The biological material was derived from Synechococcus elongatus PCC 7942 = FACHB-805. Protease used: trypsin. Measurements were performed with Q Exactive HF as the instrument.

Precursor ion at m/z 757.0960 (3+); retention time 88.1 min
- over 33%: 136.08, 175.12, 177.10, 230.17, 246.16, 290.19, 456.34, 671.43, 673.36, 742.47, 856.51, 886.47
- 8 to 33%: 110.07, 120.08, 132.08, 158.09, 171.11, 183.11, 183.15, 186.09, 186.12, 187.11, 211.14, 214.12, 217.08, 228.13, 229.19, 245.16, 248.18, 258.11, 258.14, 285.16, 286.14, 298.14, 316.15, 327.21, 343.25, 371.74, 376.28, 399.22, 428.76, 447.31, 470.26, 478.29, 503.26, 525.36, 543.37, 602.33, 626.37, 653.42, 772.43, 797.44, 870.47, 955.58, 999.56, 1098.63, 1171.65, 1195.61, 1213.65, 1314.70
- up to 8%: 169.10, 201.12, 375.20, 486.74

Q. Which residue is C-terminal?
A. Arginine, i.e. R.

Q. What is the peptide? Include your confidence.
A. (tmt)-LISQANVTDVLNVAVQEAR (99%)

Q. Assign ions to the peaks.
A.
b6: 856.51
tag ion: 230.17
y1: 175.12
b4: 671.43
y6: 673.36
b5: 742.47
y8: 886.47
b2: 456.34
y2: 246.16
y9: 999.56
b1: 343.25
b9: 1171.65
b3: 543.37
y7: 772.43
int LN: 228.13
y1-NH3: 158.09
int AN: 186.09
y5: 602.33
int NV-CO: 186.12
int NV: 214.12
y4: 503.26
int IS-H2O: 183.11
b7: 955.58
y12: 1314.70
y11: 1213.65
y10: 1098.63
int ANV: 285.16
b4-H2O: 653.42
b3-H2O: 525.36
int TD: 217.08
int VTD: 316.15
int QE: 258.11
int VTD-H2O: 298.14
int VA: 171.11
y3: 375.20
int IS: 201.12

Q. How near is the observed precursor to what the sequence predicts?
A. Using the theoretical m/z of 757.0953, one obtains an error of +0.9 ppm.

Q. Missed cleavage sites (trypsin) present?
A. No.